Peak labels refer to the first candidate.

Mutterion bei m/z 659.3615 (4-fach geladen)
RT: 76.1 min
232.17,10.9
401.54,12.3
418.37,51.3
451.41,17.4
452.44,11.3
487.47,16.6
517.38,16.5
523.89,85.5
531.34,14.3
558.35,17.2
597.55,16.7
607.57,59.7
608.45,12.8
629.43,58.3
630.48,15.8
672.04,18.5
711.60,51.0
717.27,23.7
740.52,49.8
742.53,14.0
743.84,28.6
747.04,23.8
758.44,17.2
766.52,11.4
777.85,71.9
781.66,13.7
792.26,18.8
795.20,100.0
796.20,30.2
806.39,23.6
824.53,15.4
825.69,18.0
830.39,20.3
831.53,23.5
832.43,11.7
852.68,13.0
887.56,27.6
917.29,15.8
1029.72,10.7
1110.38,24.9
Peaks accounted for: 487.47 y5, 558.35 y6 +A, 629.43 y7 +A, 758.44 y8 +E, 887.56 y9 +E, 607.57 y12^2 +AVR, 672.04 y13^2 +E, 795.20 y15^2 +FV, 852.68 y16^2 +D, 917.29 y17^2 +E, 418.37 b1 +[+304.2054]-L, 517.38 b2 +V, 523.89 b6^2, 597.55 b7^2 +F, 711.60 b9^2 +VE, 747.04 b10^2 +A, 1110.38 b17^2, 630.48 y7 M+1
Interpretation: [+304.2054]-LVEREDFVEAVREEAAAVAAR 0.90
Elemental formula: C107[13C]7H188N33[15N]O37; Precursor mass error: +3.4 ppm; Explained intensity: 58%; Bond coverage: 15 of 20; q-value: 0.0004; Neutral mass: 2633.417 Da

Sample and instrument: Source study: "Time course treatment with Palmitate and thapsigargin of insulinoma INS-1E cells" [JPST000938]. Source species: Rattus rattus. Sample details: material: INS-1E insulinoma cells; strain: INS-1E. Digestion protease: trypsin. Instrument used: LTQ Orbitrap Velos. Fragmentation used: CID. Low-resolution MS/MS; allow 0.5 m/z on fragment masses.